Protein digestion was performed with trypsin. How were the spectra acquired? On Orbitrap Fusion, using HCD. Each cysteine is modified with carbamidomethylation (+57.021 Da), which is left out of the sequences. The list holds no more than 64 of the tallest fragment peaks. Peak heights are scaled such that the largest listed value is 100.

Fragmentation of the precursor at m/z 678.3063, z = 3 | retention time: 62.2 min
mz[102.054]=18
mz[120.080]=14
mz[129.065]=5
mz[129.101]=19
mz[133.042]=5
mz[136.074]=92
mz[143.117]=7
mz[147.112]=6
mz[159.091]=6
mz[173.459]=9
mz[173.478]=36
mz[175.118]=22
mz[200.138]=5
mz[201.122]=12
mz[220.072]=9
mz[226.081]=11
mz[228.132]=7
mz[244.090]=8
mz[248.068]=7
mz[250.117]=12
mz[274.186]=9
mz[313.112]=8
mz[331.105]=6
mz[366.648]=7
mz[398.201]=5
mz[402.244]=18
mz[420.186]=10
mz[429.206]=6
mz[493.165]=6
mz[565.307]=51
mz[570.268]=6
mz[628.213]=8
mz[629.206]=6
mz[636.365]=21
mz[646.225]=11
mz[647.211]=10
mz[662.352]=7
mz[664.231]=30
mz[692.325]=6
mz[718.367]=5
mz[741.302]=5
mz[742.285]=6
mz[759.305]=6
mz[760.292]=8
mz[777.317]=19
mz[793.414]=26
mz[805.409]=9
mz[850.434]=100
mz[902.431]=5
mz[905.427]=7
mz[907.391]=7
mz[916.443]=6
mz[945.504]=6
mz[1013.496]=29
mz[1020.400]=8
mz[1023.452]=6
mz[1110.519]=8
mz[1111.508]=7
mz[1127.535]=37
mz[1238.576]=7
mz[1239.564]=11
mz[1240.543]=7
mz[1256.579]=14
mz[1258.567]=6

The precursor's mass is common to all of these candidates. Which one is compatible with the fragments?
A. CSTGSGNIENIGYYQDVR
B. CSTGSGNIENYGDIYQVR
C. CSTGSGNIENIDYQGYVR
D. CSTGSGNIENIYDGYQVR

Option B. Matched b and y ion counts: 10 for A, 14 for B, 10 for C and 12 for D.

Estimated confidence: near certain, 99%
Labelled peaks:
ion	m/z
Imm-E	102.054
a1	133.042
Imm-Y	136.074
y1	175.118
int(NI-CO)	200.138
a2	220.072
int(EN-H2O)	226.081
int(NI)	228.132
int(EN)	244.090
b2	248.068
y2	274.186
b3-H2O	331.105
y3	402.244
b5	493.165
y4	565.307
b7-H2O	646.225
b7-NH3	647.211
b7	664.231
b8-H2O	759.305
b8-NH3	760.292
b8	777.317
y6	793.414
y7	850.434
y8	1013.496
b10	1020.400
y9-NH3	1110.519
y9	1127.535
y10-H2O	1238.576
y10-NH3	1239.564
y10	1256.579